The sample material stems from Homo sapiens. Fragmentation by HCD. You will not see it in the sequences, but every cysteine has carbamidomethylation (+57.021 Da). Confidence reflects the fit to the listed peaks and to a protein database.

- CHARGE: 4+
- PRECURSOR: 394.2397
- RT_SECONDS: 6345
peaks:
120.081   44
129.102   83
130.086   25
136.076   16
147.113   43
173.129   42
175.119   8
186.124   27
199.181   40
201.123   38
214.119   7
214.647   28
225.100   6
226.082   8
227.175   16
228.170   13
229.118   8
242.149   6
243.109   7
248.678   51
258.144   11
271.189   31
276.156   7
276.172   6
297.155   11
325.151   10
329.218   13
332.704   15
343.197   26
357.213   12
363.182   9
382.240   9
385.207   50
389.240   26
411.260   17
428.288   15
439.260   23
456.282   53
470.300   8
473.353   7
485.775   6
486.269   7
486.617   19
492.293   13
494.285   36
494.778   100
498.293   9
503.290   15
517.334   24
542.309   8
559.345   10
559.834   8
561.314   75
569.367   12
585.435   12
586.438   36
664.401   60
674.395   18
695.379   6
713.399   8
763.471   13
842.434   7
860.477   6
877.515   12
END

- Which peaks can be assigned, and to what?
  m/z 147.113: y1
m/z 276.156: y2
m/z 389.240: y3
m/z 517.334: y4
m/z 664.401: y5
m/z 332.704: y5^2
m/z 763.471: y6
m/z 382.240: y6^2
m/z 877.515: y7
m/z 439.260: y7^2
m/z 503.290: y8^2
m/z 559.834: y9^2
m/z 492.293: y12^3
m/z 228.170: b2
m/z 343.197: b3
m/z 456.282: b4
m/z 569.367: b5
m/z 129.102: y1-H2O
m/z 130.086: y1-NH3
m/z 258.144: y2-H2O
m/z 494.285: y8-H2O^2
m/z 494.778: y8-NH3^2
m/z 428.288: a4
m/z 186.124: int. NV-CO
m/z 199.181: int. IL-CO
m/z 201.123: int. DI-CO
m/z 214.119: int. NV
m/z 227.175: int. IL
m/z 229.118: int. DI
m/z 242.149: int. LQ
m/z 243.109: int. QN
m/z 276.172: int. FK
m/z 357.213: int. KDI
m/z 470.300: int. KDIL
m/z 120.081: Imm-F

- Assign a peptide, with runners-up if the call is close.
  - VKDILQNVFKLEK (0.99)

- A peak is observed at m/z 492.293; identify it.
  The peak at m/z 492.293 belongs to y12^3, i.e. the last 12 residues (KDILQNVFKLEK), charge 3+.

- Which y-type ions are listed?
  y1, y2, y3, y4, y5, y6, y7, y8, y9 and y12.

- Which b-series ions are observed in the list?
  b2, b3, b4 and b5.

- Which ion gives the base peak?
  m/z 494.778, ion y8-NH3^2, the last 8 residues (QNVFKLEK), charge 2+ after loss of ammonia.